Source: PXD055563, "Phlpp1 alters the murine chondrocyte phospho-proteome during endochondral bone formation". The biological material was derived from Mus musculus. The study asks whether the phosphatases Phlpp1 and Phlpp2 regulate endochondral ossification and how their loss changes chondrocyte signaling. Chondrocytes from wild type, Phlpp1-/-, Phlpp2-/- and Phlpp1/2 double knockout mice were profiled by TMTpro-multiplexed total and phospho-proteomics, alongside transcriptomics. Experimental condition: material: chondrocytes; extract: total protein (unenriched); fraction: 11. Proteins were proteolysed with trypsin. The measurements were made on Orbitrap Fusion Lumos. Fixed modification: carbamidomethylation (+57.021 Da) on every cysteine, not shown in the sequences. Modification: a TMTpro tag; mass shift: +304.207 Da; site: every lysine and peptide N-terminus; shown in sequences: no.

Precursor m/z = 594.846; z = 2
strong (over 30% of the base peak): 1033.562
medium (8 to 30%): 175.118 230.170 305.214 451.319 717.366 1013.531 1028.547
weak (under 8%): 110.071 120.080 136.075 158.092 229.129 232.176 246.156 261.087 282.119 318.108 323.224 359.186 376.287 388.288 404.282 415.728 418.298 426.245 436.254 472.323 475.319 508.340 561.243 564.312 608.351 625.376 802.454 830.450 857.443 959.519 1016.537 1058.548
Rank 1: MQH[+15.9949]LIAR (highly likely)
Modified residues: oxidation on H3 | Intensity explained: 24% | Taxon: Mus musculus
Peak identities: 175.118: y1 +R | 246.156: y2 +A | 472.323: y4 +LI | 625.376: y5 +H[+15.9949] | 436.254: b1 +M | 564.312: b2 +Q | 717.366: b3 +H[+15.9949] | 830.450: b4 +L | 415.728: b4^2 | 158.092: y1-NH3 | 229.129: y2-NH3 | 608.351: y5-NH3 | 802.454: a4 | 110.071: Imm-H | 305.214: cleaved tag